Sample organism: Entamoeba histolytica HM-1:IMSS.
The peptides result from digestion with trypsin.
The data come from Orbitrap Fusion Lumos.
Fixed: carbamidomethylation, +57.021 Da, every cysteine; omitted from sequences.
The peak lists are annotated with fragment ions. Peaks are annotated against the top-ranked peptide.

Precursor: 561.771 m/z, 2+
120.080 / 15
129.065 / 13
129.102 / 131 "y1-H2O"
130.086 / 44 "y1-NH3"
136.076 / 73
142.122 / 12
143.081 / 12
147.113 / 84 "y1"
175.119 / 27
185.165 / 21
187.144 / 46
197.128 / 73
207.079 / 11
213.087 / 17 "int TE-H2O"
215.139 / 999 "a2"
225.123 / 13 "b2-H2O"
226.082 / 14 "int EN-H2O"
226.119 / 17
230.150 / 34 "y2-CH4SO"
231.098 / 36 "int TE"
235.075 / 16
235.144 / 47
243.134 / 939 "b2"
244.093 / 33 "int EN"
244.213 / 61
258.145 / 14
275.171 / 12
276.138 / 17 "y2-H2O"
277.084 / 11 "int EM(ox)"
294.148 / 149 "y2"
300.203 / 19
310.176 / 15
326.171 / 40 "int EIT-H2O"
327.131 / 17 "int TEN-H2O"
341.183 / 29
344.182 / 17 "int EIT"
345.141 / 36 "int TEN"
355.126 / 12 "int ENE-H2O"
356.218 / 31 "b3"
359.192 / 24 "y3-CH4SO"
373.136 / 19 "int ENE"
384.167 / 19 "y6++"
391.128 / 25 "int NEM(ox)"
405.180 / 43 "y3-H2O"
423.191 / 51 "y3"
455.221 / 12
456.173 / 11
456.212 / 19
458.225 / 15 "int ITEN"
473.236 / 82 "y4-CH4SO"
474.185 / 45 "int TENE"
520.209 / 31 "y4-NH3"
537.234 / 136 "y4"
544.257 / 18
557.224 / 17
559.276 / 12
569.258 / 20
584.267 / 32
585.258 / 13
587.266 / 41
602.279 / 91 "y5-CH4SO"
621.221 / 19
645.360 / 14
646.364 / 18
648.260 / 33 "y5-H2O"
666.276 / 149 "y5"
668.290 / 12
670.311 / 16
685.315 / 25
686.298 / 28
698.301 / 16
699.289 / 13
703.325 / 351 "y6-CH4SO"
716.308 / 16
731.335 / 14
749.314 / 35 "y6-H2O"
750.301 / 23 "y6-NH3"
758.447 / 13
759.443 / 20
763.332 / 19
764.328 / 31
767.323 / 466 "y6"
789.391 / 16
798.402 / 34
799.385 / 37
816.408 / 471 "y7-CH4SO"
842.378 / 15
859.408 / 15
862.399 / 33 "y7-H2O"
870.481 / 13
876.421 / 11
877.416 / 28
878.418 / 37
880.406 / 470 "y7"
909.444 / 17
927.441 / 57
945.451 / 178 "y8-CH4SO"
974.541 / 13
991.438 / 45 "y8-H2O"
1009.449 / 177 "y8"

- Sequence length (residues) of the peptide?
  9 residues in total.

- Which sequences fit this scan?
  IEITENEM(ox)K
Chance of being right: 99%
Lower-ranked matches: nothing close

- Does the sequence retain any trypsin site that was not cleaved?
  There are none.